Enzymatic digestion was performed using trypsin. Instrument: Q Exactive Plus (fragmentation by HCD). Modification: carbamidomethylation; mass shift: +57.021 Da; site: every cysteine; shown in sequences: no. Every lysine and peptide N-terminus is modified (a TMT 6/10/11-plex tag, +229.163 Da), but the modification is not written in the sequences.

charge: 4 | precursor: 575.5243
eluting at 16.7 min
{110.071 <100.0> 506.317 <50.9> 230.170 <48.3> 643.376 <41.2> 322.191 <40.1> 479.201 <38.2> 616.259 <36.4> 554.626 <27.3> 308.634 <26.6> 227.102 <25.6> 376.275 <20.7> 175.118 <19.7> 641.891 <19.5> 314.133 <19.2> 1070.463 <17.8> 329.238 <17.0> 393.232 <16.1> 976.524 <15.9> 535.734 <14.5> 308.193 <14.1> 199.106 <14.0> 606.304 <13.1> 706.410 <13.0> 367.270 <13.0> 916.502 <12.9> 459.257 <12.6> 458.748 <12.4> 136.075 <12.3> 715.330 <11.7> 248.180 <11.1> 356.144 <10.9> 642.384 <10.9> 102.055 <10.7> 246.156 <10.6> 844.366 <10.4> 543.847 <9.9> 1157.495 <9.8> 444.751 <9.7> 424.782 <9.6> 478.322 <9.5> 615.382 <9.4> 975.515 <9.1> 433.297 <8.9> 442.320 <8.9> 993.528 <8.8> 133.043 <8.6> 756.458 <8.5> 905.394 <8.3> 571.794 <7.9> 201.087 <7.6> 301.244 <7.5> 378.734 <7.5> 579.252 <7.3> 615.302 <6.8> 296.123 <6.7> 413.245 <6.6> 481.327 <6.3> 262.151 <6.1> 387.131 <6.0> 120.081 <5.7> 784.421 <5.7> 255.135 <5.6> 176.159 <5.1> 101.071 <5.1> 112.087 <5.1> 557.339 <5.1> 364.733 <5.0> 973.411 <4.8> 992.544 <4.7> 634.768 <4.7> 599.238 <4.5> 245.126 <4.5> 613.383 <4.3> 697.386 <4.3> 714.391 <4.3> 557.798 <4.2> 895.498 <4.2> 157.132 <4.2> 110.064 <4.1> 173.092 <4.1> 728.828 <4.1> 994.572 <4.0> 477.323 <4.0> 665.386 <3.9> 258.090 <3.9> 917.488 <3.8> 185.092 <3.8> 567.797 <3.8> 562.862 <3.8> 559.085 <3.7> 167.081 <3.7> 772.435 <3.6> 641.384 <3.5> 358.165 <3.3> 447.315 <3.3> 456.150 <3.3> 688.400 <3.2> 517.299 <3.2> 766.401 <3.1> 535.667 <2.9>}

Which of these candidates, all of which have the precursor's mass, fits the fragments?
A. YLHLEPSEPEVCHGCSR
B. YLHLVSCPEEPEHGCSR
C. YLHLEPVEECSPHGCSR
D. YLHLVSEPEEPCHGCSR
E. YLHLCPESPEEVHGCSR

Candidate E. The number of matched b and y ions is 11 for A, 11 for B, 11 for C, 11 for D and 22 for E.

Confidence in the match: confident
Marked peaks:
175.118 → y1
262.151 → y2
479.201 → y4
616.259 → y5
308.634 → y5++
715.330 → y6
358.165 → y6++
844.366 → y7
973.411 → y8
1070.463 → y9
535.734 → y9++
1157.495 → y10
579.252 → y10++
393.232 → b1
506.317 → b2
643.376 → b3
322.191 → b3++
756.458 → b4
378.734 → b4++
458.748 → b5++
571.794 → b7++
615.302 → b8++
245.126 → y2-NH3
599.238 → y5-NH3
634.768 → y11-H2O++
606.304 → b8-H2O++
478.322 → a2
615.382 → a3
167.081 → int. SP-H2O
185.092 → int. SP
199.106 → int. PE-CO
227.102 → int. PE
258.090 → int. CP
296.123 → int. PES-H2O
314.133 → int. PES
356.144 → int. PEE
387.131 → int. CPE
102.055 → imm E
110.071 → imm H
112.087 → imm R-NH3
133.043 → imm C(cam)
136.075 → imm Y
230.170 → whole tag